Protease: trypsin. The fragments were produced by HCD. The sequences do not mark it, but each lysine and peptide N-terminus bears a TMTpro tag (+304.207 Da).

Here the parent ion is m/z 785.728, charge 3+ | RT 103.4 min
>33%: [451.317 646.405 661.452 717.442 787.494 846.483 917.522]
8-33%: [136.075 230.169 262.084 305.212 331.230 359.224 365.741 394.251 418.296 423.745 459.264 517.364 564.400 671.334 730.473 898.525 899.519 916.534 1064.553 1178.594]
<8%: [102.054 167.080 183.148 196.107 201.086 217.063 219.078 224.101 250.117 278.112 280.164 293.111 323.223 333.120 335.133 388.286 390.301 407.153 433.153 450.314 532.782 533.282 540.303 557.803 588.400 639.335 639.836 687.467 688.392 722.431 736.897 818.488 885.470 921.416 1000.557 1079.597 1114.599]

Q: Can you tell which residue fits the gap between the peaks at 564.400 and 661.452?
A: The gap equals 97.052 and corresponds to proline (P), which has a residue mass of 97.053.

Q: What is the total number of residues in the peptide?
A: 15 residues in total.

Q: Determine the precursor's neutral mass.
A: That works out to 2354.162 Da: (m/z − 1.00728) × 3.

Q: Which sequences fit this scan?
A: IVEAEAM(+15.99)NYEGS(+79.97)PIK
Match confidence: confident, 99%

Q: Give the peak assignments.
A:
| m/z | ion |
|---|---|
| 451.317 | y1 |
| 564.400 | y2 |
| 661.452 | y3 |
| 331.230 | y3^2 |
| 885.470 | y5 |
| 418.296 | b1 |
| 517.364 | b2 |
| 646.405 | b3 |
| 717.442 | b4 |
| 846.483 | b5 |
| 917.522 | b6 |
| 1064.553 | b7 |
| 1178.594 | b8 |
| 730.473 | y4-98 |
| 365.741 | y4-98^2 |
| 787.494 | y5-98 |
| 394.251 | y5-98^2 |
| 916.534 | y6-98 |
| 1079.597 | y7-98 |
| 540.303 | y7-98^2 |
| 1000.557 | b7-64 |
| 1114.599 | b8-64 |
| 390.301 | a1 |
| 818.488 | a5 |
| 201.086 | EA internal |
| 219.078 | AM(+15.99) internal |
| 250.117 | NY-28 internal |
| 262.084 | M(+15.99)N internal |
| 278.112 | NY internal |
| 293.111 | YE internal |
| 333.120 | AM(+15.99)N internal |
| 407.153 | NYE internal |
| 102.054 | imm E |
| 136.075 | imm Y |
| 305.212 | intact tag |

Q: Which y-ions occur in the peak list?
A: y1, y2, y3 and y5.

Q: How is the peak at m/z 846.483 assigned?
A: What appears at m/z 846.483 is b5, namely the first 5 residues (IVEAE), charge 1+.

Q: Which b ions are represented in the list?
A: b1, b2, b3, b4, b5, b6, b7 and b8.